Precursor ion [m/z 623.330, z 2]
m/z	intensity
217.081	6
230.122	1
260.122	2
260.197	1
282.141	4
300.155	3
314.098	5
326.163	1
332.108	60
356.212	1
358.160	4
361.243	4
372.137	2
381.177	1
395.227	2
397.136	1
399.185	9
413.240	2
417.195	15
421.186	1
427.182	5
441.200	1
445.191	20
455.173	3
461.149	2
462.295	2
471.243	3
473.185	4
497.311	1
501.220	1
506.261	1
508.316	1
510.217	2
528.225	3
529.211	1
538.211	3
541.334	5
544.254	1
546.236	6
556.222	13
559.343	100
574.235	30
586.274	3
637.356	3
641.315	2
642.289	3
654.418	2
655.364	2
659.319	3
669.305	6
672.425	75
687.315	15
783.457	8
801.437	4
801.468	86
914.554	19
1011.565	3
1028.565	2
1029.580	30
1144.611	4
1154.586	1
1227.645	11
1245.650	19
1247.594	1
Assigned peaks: 217.081 = b2, 260.197 = y2, 282.141 = internal-PTT-H2O, 300.155 = internal-PTT, 314.098 = b3-H2O, 332.108 = b3, 358.160 = internal-DLE, 361.243 = y3, 413.240 = internal-LPTT, 417.195 = a4, 427.182 = b4-H2O, 445.191 = b4, 462.295 = y4, 471.243 = internal-DLEL, 473.185 = internal-DDLE, 541.334 = y5-H2O, 546.236 = a5, 556.222 = b5-H2O, 559.343 = y5, 574.235 = b5, 654.418 = y6-H2O, 659.319 = a6, 669.305 = b6-H2O, 672.425 = y6, 687.315 = b6, 783.457 = y7-H2O, 801.468 = y7, 914.554 = y8, 1011.565 = y9-H2O, 1029.580 = y9, 1144.611 = y10, 1245.650 = p
Rank 1: TDDLELPTTLK
Confidence: almost certain, 99%
Lower-ranked matches: none in contention
Modified residues: none
Explained intensity: 88%
Source protein: Protein DOP1 (DOP1, Q03921)
Position in protein: 1634-1644
Observed mass: 1244.645 Da
Residues whose order the peaks leave open: L10-K11

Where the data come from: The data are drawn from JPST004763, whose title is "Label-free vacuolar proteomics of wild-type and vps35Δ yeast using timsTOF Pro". Material from Saccharomyces cerevisiae was analysed. Sample details: strain: BY4741; material: isolated vacuoles; genotype: vps35 deletion; time: stationary phase. The peptides come from proteins digested with trypsin. The mass spectrometer was timsTOF Pro.